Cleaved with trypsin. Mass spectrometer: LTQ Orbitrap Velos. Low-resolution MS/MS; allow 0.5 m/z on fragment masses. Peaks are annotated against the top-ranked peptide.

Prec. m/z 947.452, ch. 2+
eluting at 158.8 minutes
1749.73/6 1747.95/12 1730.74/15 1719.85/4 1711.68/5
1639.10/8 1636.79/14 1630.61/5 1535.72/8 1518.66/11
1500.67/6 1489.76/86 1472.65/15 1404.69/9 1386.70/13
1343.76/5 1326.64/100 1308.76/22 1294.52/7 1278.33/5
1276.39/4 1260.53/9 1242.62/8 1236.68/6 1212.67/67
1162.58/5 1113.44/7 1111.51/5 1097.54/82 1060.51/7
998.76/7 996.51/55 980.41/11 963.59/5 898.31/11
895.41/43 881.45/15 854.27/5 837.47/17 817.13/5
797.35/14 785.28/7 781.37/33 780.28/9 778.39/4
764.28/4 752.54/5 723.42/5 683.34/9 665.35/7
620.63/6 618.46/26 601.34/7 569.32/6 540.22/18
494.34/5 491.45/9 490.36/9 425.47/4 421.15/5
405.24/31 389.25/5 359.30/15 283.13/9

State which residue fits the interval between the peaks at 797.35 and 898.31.
It works out to 100.96, which fits threonine (T) (residue mass 101.05).

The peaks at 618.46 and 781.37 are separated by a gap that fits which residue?
Gap 162.91: tyrosine (Y), residue mass 163.06.

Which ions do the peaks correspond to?
359.30 is y3 +LVK | 490.36 is y4 +M | 618.46 is y5 +Q | 781.37 is y6 +Y | 895.41 is y7 +N | 996.51 is y8 +T | 1097.54 is y9 +T | 1212.67 is y10 +D | 1326.64 is y11 +N | 1489.76 is y12 +Y | 1636.79 is y13 +F | 405.24 is b3 +WAF | 797.35 is b6 +YND | 898.31 is b7 +T | 1113.44 is b9 +TN | 1404.69 is b11 +YQ | 1535.72 is b12 +M | 1747.95 is b14 +LV | 601.34 is y5-NH3 | 1472.65 is y12-NH3 | 665.35 is b5-NH3 | 780.28 is b6-NH3 | 881.45 is b7-NH3 | 1386.70 is b11-H2O | 1518.66 is b12-NH3 | 1630.61 is b13-H2O | 1730.74 is b14-NH3 | 1719.85 is a14 | 540.22 is a4 or y9-H2O++

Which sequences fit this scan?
{"WAFYNDTTNYQMLVK": "99%"}

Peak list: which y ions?
y3, y4, y5, y6, y7, y8, y9, y10, y11, y12 and y13.

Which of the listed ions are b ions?
b3, b6, b7, b9, b11, b12 and b14.

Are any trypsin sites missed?
Count: 0.

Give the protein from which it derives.
Calpain-like cysteine peptidase, putative (CGC20_38485, E9BBX4), residues 41 to 55.